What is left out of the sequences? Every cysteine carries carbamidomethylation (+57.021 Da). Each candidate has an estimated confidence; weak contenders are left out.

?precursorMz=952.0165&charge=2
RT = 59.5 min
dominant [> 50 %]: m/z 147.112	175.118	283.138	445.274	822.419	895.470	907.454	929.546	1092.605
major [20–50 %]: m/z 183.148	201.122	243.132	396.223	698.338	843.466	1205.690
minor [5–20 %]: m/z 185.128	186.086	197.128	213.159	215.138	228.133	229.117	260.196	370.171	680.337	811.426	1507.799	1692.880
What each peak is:
mz,ion
147.11,y1 +K
260.20,y2 +L
445.27,y4 +NA
929.55,y9
1092.61,y10 +Y
1205.69,y11 +L
1507.80,y14 +SSQ
1692.88,y16 +GQ
895.47,y17(2+) +P
396.22,b4
698.34,b7 +SSQ
811.43,b8 +L
680.34,b7-18
183.15,a2
185.13,int AL
186.09,int GQ
213.16,int LV
228.13,int NL
283.14,int PGQ
370.17,int PGQS
Assignment: LPGQSSQLYGTNLVNALK - 99%
Formula: C84H139N23O27
Monoisotopic mass: 1902.0211 Da
Precursor mass error: -1.4 ppm
Stretches of unproven order: G3-Q4, S5-Q7, G10-V14, N15-A16

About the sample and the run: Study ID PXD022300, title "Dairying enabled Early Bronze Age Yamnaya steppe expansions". Ancient dental calculus from individuals of the western Eurasian steppe, from the Eneolithic to the Late Bronze Age, was analysed by shotgun palaeoproteomics. The aim was to detect dietary milk proteins and their animal source, and to test whether dairying began at the start of the Early Bronze Age. Each run is one individual's calculus extract. Cleaved with trypsin. The data come from Q Exactive HF.